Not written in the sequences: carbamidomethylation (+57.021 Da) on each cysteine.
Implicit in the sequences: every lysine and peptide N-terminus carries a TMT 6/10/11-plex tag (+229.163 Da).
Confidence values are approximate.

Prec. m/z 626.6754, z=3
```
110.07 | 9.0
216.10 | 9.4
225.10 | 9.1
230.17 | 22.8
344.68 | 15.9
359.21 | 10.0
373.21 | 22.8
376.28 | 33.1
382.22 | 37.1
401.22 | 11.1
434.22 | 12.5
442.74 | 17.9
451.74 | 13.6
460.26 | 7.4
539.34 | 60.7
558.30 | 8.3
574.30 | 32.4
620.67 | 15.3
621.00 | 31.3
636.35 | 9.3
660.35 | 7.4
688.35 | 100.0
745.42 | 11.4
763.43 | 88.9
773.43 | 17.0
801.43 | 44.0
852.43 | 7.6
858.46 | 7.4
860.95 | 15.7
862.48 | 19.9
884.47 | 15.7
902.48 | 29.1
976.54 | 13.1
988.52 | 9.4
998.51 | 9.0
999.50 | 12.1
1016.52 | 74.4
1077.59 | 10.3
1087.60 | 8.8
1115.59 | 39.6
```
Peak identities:
ion	m/z
H immonium	110.07
TN internal	216.10
HS internal	225.10
whole tag	230.17
b1	359.21
y4-H2O(2+)	373.21
y1	376.28
y4(2+)	382.22
b2	460.26
y2	539.34
b3	574.30
parent-H2O(3+)	620.67
parent-NH3(3+)	621.00
a4	660.35
b4	688.35
y4-H2O	745.42
y4	763.43
a5	773.43
b5	801.43
b6-H2O	884.47
b6	902.48
y6	976.54
a7	988.52
b7-H2O	998.51
b7-NH3	999.50
b7	1016.52
y7	1077.59
a8	1087.60
b8	1115.59
Putative peptide: ETNNLTNVHSYK [near certain, 99%]
PTMs: only the fixed ones
Molecular formula: C76[13C]8H134N20[15N]2O26
Error: -0.3 ppm
Matched intensity: 85%
Cleavages seen: 10 of 11
Protein: Large ribosomal subunit protein eL28z (RPL28A, O82204)
Species: Arabidopsis thaliana
Observed mass: 1877.004 Da
Stretches of unproven order: H9-S10

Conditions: The sample material stems from Arabidopsis thaliana. The sample: material: seedling. Protease used: trypsin. Acquired on Q Exactive with HCD.